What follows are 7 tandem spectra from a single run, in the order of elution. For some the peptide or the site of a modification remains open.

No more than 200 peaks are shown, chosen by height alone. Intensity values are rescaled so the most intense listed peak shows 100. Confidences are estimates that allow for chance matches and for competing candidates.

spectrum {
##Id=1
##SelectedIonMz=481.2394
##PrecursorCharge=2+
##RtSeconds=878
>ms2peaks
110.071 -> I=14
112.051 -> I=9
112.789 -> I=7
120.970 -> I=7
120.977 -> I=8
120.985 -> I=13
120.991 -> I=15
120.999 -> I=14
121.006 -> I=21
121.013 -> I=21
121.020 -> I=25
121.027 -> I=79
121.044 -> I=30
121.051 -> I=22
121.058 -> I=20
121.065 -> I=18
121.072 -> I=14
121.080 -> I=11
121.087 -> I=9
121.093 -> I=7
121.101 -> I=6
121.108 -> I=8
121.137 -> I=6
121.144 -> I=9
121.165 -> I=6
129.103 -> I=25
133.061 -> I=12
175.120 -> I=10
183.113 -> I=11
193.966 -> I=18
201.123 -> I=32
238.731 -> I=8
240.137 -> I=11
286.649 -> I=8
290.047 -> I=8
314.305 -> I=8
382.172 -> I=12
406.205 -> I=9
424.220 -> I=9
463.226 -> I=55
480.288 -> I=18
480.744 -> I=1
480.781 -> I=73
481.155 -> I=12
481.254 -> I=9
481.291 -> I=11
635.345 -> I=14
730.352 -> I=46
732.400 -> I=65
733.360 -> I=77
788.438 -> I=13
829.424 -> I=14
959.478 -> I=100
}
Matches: unidentified

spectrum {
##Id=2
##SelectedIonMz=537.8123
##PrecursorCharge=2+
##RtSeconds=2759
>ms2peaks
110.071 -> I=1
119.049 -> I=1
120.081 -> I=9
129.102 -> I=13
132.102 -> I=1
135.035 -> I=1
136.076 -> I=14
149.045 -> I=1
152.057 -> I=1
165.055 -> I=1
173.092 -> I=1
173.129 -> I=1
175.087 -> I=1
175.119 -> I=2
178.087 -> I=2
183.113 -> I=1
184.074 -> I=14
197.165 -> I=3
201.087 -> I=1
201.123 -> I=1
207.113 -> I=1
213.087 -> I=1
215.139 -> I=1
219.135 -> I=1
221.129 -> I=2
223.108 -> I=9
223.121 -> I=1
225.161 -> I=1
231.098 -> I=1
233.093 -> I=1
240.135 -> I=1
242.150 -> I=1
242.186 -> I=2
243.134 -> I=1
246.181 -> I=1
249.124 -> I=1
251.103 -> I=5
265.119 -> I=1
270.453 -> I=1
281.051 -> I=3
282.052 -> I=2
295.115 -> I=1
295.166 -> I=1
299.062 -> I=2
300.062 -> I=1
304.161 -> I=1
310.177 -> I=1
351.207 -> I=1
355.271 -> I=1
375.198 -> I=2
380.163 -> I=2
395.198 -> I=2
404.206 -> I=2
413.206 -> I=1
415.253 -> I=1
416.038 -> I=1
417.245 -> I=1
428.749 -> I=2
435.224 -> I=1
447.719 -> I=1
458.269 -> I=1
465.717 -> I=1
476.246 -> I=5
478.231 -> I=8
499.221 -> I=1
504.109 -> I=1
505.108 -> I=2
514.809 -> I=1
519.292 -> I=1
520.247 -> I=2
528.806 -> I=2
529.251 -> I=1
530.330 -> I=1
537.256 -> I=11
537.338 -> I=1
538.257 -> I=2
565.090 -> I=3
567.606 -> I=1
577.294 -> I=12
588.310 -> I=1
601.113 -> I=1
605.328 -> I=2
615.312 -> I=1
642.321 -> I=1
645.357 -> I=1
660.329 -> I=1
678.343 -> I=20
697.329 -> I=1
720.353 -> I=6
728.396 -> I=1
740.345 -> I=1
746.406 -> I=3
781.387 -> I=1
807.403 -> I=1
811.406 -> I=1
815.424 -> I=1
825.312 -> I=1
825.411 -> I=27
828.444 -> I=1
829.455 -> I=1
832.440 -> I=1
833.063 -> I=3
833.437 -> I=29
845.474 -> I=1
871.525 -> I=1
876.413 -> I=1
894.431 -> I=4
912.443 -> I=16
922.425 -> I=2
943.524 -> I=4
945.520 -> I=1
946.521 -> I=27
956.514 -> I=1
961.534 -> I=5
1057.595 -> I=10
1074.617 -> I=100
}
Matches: none found
A peptide near this m/z would explain some peaks: YSFTTTAER, 2+, precursor 538.26. Ions: 175.119 = y1; 251.103 = b2; 304.161 = y2; 375.198 = y3; 476.246 = y4; 499.221 = b4; 577.294 = y5; 678.343 = y6; 825.411 = y7; 912.443 = y8

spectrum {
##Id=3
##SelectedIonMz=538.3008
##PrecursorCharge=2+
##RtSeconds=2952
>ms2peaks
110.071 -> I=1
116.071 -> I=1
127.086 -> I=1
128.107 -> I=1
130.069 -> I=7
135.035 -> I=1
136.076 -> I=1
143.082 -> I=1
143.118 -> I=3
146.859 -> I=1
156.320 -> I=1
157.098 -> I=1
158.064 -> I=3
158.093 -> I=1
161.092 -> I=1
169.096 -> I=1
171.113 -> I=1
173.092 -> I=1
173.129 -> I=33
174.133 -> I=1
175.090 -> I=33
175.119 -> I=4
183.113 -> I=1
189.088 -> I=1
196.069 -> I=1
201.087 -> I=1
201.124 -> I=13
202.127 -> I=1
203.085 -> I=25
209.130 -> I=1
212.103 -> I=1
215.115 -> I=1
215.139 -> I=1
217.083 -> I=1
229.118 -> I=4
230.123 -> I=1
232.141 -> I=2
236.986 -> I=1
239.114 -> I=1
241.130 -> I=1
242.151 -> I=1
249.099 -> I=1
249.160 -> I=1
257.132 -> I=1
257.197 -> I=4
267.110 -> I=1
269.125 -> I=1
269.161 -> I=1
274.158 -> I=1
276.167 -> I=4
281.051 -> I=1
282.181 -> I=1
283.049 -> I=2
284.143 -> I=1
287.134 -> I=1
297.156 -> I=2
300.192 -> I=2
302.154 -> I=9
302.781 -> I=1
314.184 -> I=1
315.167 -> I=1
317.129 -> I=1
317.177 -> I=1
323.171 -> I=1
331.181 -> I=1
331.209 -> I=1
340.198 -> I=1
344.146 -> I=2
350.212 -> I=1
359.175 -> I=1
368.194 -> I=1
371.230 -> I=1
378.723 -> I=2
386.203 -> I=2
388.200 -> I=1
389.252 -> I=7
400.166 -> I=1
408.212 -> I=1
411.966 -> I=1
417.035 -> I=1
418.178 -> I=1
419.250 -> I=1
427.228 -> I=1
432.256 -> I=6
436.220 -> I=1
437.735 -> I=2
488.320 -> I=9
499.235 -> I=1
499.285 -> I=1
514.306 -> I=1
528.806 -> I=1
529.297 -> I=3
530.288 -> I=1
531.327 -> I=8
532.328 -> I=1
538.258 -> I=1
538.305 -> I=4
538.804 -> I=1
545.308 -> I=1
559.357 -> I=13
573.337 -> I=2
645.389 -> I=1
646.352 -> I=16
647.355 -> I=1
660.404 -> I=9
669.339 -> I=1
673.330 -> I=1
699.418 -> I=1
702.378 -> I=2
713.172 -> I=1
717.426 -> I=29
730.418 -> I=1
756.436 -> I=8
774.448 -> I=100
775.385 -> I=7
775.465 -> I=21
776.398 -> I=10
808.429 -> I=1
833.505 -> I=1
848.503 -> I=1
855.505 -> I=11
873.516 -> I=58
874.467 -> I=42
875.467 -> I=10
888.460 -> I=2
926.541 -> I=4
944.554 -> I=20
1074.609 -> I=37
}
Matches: none found
A peptide near this m/z would explain some peaks: TVVEDVTVGR, 2+, precursor 537.79. Ions: 175.119 = y1; 201.124 = b2; 232.141 = y2; 300.192 = b3; 331.209 = y3; 432.256 = y4; 531.327 = y5; 646.352 = y6; 874.467 = y8

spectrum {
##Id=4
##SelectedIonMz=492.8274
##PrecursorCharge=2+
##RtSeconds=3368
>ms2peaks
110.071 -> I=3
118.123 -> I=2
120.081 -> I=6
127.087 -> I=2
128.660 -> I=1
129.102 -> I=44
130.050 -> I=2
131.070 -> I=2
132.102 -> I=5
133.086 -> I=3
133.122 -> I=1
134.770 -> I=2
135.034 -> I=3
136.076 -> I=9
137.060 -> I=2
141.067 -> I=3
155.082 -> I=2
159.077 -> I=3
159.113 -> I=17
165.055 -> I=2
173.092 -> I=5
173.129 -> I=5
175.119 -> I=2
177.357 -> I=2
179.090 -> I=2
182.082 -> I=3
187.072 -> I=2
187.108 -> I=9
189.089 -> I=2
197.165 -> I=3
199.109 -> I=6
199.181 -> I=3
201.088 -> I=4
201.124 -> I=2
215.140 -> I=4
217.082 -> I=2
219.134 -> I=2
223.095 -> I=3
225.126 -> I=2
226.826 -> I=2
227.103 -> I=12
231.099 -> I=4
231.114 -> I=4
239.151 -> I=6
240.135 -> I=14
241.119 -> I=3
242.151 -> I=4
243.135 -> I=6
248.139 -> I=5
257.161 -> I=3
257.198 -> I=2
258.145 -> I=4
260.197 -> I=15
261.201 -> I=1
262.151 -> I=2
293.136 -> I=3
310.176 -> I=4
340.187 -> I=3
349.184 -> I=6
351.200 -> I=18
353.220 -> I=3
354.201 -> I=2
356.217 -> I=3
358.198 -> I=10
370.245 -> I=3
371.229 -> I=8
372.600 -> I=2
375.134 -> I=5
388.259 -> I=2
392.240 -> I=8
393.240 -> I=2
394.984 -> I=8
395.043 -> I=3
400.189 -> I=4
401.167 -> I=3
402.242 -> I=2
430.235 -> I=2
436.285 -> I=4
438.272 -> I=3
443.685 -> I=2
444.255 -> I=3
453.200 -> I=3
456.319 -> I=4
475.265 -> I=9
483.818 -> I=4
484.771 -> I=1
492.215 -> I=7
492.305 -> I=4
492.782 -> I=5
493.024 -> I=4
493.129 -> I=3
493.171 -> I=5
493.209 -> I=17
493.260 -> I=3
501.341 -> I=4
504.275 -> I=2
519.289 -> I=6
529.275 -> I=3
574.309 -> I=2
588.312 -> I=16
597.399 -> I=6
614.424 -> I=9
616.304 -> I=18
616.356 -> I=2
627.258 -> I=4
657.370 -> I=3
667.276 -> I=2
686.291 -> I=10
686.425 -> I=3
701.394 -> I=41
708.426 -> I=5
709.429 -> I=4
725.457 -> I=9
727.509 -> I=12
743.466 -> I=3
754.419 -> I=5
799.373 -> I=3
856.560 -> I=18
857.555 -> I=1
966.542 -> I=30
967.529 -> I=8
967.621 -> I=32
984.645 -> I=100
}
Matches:
1) KELLLQKL | fair
2) KEIIIQKL | speculative
Mass alone cannot separate the I and L versions.
Annotation, taking the likeliest candidate: 132.102 = y1; 240.135 = b2-H2O; 241.119 = b2-NH3; 258.145 = b2; 260.197 = y2; 261.201 = y2 M+1; 353.220 = b3-H2O; 354.201 = b3-NH3; 370.245 = y3-H2O; 371.229 = b3; 388.259 = y3; 483.818 = precursor-H2O++; 501.341 = y4; 597.399 = b5; 614.424 = y5; 708.426 = b6-NH3; 709.429 = b6-NH3 M+1; 725.457 = b6; 727.509 = y6; 984.645 = precursor

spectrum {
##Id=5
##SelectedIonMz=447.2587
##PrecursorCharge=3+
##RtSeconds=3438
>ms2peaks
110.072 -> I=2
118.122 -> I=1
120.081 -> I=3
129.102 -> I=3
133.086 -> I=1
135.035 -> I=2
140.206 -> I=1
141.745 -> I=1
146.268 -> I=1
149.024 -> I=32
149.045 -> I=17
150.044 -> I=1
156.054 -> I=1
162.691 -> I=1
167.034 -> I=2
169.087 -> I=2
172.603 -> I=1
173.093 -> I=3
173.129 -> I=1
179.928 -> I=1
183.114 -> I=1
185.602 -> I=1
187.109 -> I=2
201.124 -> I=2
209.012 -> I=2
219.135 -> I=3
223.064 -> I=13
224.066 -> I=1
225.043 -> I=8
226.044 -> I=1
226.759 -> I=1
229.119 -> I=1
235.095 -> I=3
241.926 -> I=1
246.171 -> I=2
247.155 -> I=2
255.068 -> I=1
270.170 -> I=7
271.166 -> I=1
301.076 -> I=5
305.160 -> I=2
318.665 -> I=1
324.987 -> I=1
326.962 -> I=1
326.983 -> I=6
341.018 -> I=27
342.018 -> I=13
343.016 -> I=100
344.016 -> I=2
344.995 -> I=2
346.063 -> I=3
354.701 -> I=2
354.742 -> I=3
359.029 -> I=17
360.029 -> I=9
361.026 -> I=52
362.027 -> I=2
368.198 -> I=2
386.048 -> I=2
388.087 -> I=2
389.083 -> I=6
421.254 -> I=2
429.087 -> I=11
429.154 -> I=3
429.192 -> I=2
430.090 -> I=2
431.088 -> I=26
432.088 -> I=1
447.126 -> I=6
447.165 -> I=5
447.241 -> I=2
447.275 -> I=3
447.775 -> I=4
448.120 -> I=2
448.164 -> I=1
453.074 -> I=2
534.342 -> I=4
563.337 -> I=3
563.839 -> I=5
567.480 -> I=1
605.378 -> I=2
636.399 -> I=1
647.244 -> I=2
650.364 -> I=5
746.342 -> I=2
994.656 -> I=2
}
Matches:
1) DVHRQVAIVFR | good
Annotation: 110.072 = immonium H; 120.081 = immonium F; 187.109 = a2; 305.160 = y2-NH3; 318.665 = b5++; 368.198 = b6++; 421.254 = y3; 534.342 = y4; 563.337 = y9++; 605.378 = y5

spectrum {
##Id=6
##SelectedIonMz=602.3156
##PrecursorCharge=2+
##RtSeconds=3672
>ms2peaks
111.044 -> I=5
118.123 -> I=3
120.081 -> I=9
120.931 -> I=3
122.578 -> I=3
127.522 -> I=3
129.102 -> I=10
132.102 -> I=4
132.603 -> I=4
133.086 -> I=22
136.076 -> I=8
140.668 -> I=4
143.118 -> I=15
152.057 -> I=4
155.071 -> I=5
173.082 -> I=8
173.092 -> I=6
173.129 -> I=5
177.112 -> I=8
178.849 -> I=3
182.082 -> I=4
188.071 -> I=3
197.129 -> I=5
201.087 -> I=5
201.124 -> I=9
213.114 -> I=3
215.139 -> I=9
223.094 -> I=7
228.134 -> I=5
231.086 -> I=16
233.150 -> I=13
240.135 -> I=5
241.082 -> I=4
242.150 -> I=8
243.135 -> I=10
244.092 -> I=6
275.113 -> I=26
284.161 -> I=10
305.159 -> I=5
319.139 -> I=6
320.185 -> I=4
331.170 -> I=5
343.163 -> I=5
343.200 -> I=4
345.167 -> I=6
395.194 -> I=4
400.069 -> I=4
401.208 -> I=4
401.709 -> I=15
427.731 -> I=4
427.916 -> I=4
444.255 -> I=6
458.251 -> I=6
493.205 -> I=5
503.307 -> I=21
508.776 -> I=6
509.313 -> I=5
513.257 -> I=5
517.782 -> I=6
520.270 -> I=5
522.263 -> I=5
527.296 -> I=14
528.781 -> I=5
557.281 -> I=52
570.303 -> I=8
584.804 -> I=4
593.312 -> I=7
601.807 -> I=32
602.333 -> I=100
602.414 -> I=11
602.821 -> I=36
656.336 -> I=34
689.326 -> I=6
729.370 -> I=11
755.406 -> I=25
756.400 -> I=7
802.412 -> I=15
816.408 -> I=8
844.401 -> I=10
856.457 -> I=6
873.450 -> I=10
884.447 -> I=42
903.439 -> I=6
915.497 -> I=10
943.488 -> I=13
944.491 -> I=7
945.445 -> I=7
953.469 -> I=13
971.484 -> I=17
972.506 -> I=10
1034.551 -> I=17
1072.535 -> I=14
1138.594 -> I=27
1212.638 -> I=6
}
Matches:
1) RELQEVESTL | good
Annotation: 132.102 = y1; 215.139 = y2-H2O; 233.150 = y2; 320.185 = y3; 527.296 = b4; 593.312 = precursor-H2O++; 656.336 = b5; 755.406 = b6; 856.457 = a7; 884.447 = b7; 943.488 = a8; 944.491 = a8 M+1; 953.469 = b8-H2O; 971.484 = b8; 1072.535 = b9

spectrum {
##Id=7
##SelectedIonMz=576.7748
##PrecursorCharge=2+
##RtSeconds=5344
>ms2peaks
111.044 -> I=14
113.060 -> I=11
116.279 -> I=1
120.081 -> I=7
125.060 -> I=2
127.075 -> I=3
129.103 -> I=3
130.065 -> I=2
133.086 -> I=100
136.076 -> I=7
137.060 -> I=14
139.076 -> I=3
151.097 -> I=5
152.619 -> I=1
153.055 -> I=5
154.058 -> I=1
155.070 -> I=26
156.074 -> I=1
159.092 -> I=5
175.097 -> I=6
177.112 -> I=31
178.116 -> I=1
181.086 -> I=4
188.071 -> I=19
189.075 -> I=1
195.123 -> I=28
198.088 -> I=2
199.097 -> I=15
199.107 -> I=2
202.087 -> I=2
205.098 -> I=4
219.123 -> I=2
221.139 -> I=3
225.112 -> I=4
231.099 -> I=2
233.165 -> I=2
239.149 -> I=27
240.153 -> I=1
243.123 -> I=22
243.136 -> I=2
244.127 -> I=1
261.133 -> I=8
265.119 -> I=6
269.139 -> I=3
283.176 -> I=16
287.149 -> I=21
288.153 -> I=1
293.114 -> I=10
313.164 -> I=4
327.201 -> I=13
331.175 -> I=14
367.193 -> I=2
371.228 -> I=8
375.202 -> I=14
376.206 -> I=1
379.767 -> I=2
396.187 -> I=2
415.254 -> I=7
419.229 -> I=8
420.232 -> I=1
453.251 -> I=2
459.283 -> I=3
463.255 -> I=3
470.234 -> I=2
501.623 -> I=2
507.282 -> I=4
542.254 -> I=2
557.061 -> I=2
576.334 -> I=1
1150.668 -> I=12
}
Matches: unidentified

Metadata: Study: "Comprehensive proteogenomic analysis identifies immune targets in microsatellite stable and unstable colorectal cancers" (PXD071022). The biological material was derived from Homo sapiens. Sample conditions: material: primary tumor tissue (colon); clinical group: colorectal adenocarcinoma; extract: HLA class I peptides (W6/32 immunoprecipitation). The experiment did not involve protease digestion of the sample. Mass spectrometer: Orbitrap Ascend.